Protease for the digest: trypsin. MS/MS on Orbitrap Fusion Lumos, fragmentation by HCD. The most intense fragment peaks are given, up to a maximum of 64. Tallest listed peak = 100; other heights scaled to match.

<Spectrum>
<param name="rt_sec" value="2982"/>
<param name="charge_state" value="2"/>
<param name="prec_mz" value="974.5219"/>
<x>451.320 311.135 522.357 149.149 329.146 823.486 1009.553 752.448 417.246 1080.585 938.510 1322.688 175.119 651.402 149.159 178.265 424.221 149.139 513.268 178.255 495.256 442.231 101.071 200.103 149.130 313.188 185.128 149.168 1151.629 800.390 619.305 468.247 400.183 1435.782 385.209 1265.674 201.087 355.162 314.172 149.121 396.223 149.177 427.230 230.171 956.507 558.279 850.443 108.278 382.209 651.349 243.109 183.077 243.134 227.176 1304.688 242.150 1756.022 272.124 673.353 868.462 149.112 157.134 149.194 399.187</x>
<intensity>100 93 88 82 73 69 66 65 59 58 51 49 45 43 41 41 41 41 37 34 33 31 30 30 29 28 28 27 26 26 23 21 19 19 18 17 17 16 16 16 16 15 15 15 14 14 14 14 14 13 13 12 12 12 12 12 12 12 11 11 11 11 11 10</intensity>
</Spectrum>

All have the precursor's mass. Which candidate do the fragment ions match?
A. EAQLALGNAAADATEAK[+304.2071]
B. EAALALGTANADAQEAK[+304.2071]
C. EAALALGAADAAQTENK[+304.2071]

Option A, EAQLALGNAAADATEAK[+304.2071]. Totals of matched b and y ions: 17 for A, 7 for B and 5 for C.

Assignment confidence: 99%
Assignments: imm(Q) at 101.071 | int(LA-CO) at 157.134 | b2-H2O at 183.077 | int(LA) at 185.128 | int(AQ) at 200.103 | b2 at 201.087 | int(QL) at 242.150 | int(GNA) at 243.109 | b3-H2O at 311.135 | int(AQL) at 313.188 | b3 at 329.146 | b4-H2O at 424.221 | b4 at 442.231 | y1 at 451.320 | b5-H2O at 495.256 | b5 at 513.268 | y2 at 522.357 | y3 at 651.402 | y4 at 752.448 | y5 at 823.486 | b9-H2O at 850.443 | b9 at 868.462 | y6 at 938.510 | y7 at 1009.553 | y8 at 1080.585 | y9 at 1151.629 | y10 at 1265.674 | y11-H2O at 1304.688 | y11 at 1322.688 | y12 at 1435.782